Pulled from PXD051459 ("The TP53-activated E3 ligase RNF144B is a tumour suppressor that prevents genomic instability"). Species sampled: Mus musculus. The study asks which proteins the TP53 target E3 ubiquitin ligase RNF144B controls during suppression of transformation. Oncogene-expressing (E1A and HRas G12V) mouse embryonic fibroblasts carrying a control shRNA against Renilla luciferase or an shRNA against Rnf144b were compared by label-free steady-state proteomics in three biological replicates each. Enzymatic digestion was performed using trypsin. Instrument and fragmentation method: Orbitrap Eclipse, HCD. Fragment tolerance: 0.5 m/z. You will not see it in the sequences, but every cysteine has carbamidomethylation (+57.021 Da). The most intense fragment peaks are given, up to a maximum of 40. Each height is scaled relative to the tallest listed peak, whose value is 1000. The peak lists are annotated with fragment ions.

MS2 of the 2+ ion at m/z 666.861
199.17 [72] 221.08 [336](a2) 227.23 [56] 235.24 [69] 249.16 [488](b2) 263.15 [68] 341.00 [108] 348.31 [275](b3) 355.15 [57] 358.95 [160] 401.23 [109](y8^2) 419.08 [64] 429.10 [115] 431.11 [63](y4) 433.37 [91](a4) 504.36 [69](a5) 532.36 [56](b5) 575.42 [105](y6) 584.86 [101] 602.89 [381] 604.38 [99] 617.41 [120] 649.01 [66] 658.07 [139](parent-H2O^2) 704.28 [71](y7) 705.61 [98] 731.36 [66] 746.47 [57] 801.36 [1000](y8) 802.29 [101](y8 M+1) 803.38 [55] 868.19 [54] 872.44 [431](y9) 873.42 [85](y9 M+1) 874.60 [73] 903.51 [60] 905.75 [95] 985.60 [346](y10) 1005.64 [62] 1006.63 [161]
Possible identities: {"TFVLAPEGSVANK": "99%"}
Mods: none
Molecular formula: C60H97N15O19
Monoisotopic mass: 1331.7085 Da
Explained intensity: 62%
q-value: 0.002
Organism: Mus musculus
Precursor neutral mass: 1331.707 Da
Order not fixed by the main ion series: T1-F2, G8-S9, V10-K13